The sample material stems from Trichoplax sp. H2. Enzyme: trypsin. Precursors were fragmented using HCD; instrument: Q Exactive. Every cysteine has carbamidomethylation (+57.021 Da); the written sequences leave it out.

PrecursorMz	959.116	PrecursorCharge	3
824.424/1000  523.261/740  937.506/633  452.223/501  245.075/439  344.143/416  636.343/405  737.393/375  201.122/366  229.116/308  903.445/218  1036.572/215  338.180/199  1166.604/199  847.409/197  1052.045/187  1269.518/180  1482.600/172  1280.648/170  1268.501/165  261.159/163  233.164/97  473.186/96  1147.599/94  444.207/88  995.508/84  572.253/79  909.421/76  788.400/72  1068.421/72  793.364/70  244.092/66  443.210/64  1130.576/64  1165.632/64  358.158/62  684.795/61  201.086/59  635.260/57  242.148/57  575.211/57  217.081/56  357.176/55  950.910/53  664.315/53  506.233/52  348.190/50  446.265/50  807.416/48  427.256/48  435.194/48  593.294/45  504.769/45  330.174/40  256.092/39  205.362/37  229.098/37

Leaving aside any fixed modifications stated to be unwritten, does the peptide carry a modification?
No modification to report.

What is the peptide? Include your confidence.
- FLSTSQEDCAEVDIDEVLSTIANYR [very strong, 99%]

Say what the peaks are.
201.086 -> internal AE | 201.122 -> internal LS | 217.081 -> internal ED-CO | 229.116 -> internal EV | 233.164 -> a2 | 245.075 -> internal ED | 261.159 -> b2 | 338.180 -> y2 | 344.143 -> internal EVD | 348.190 -> b3 | 358.158 -> internal IDE | 435.194 -> y3-NH3 | 443.210 -> internal VDID | 452.223 -> y3 | 473.186 -> internal DIDE | 506.233 -> y4-NH3 | 523.261 -> y4 | 636.343 -> y5 | 737.393 -> y6 | 793.364 -> b7 | 824.424 -> y7 | 937.506 -> y8 | 1036.572 -> y9 | 1068.421 -> b9 | 1147.599 -> y10-H2O | 1268.501 -> b11 | 1280.648 -> y11 | 1482.600 -> b13

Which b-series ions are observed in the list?
b2, b3, b7, b9, b11 and b13.

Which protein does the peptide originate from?
E3 ubiquitin-protein ligase (TRIADDRAFT_57299, B3RZ22, Trichoplax adhaerens), residues 588 to 612.

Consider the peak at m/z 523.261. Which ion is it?
m/z 523.261: y4, the last 4 residues (ANYR), charge 1+.

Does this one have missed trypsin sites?
No missed cleavages.